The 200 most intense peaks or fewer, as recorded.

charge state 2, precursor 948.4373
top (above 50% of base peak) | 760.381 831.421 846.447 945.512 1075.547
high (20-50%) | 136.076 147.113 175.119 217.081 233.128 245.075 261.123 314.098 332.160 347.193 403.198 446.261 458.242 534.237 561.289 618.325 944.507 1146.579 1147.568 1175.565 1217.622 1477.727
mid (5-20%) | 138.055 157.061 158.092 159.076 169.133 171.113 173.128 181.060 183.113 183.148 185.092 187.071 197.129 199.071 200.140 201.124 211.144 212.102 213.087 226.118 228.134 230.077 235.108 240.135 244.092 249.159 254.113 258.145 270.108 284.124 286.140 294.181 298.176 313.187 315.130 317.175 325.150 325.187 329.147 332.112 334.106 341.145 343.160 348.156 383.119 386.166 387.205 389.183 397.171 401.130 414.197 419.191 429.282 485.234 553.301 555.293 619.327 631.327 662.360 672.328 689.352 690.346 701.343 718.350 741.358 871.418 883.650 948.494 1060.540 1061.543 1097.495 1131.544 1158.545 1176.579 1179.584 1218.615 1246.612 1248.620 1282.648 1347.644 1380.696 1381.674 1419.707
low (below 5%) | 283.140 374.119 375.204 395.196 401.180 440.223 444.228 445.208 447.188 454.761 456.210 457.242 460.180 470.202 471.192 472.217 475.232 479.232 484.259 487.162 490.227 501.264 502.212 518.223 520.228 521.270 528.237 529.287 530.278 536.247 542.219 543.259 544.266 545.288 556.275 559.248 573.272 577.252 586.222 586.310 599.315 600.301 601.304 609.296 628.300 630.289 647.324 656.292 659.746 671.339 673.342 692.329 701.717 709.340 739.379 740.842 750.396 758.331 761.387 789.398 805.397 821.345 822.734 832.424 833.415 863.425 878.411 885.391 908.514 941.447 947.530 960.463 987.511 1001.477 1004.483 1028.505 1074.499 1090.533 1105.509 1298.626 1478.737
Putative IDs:
* DESSPYAAMLAAQDVAEK	99%
Modified residues: none; Formula: C80H126N20O31S; Monoisotopic mass: 1894.8619 Da; Intensity explained: 40%; Protein match: Putative 40s ribosomal protein S14 (G4VHS0); Neutral mass: 1894.860 Da
Fragment matches:
| m/z | ion |
|---|---|
| 760.381 | y7 |
| 1075.547 | y10 |
| 831.421 | y8 |
| 136.076 | Y immonium |
| 332.160 | PYA internal |
| 245.075 | b2 |
| 314.098 | b3-H2O |
| 944.507 | y9 |
| 1146.579 | y11 |
| 403.198 | PYAA internal |
| 217.081 | a2 |
| 1217.622 | y12 |
| 347.193 | y3 |
| 1477.727 | y14 |
| 147.113 | y1 |
| 561.289 | y5 |
| 446.261 | y4 |
| 534.237 | PYAAM internal |
| 689.352 | y6 |
| 672.328 | y6-NH3 |
| 315.130 | AQD internal |
| 387.205 | AAML internal |
| 258.145 | y2-H2O |
| 348.156 | SPY internal |
| 401.130 | b4-H2O |
| 414.197 | AQDV internal |
| 286.140 | DVA internal |
| 386.166 | AAQD internal |
| 1380.696 | y13 |
| 343.160 | QDV internal |
| 332.112 | b3 |
| 419.191 | SPYA internal |
| 671.339 | y6-H2O |
| 739.379 | y14^2 |
| 647.324 | PYAAML internal |
| 1478.737 | y14 M+1 |
| 832.424 | y8 M+1 |
| 761.387 | y7 M+1 |
Likely also present: LKNEPNLVLAAM[+15.9949]DATANDVPSPYQVR, 3+, precursor 948.15. Ions: y1 175.119, y5 662.360, y7 846.447, y8 945.512, y9 1060.540

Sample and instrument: The origin of the sample is Schistosoma mansoni. The sample: material: male head; time: adult, 45 days after mouse infection; sex: male. Enzyme: trypsin.